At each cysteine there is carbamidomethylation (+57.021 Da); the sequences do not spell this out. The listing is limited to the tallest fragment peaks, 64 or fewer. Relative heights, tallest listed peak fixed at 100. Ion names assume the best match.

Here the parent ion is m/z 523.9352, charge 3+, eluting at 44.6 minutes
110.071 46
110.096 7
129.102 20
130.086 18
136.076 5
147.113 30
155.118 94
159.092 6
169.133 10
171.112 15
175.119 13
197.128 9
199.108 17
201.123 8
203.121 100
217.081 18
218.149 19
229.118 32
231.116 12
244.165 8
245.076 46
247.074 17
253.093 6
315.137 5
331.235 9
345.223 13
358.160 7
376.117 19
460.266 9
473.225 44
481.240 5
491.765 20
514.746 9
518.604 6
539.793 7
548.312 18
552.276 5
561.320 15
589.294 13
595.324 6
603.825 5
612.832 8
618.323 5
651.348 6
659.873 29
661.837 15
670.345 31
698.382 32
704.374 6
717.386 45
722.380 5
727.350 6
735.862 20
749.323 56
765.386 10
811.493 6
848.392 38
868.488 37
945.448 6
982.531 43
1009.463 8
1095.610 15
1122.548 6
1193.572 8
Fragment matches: y1 +K = 147.113, y2 +A = 218.149, y3 +L = 331.235, y5 +TE = 561.320, y6 +H = 698.382, y8 +GL = 868.488, y9 +N = 982.531, y9 2+ = 491.765, y10 +L = 1095.610, y10 2+ = 548.312, y11 2+ +E = 612.832, y12 2+ +D = 670.345, y13 2+ +M = 735.862, b2 +VM = 231.116, b9 = 1009.463, y1-H2O = 129.102, y1-NH3 = 130.086, y2-NH3 = 201.123, y10-NH3 2+ = 539.793, y11-H2O 2+ = 603.825, y12-NH3 2+ = 661.837, y13-NH3 2+ = 727.350, a2 = 203.121, GL internal = 171.112, DE-CO internal = 217.081, DE internal = 245.076, MD internal = 247.074, DEL internal = 358.160, MDE internal = 376.117, LHTE internal = 481.240, H immonium = 110.071
Leading candidate: VMDELNGLHTELAK
Assignment confidence: secure, 99%
Molecular formula: C67H112N18O23S | Error: -2.0 ppm | Bonds covered: 11 of 13 | Protein: DCC-interacting protein 13-beta (Appl2, Q8K3G9) | Protein positions: 92-105 | Organism: Mus musculus | Precursor neutral mass: 1568.784 Da | Residues the ladder does not order: G7-L8, T10-E11

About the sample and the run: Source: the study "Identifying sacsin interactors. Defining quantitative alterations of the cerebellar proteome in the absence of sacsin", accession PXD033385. The study's record names Homo sapiens and Mus musculus. Protease: trypsin. Fragment ions were generated by HCD.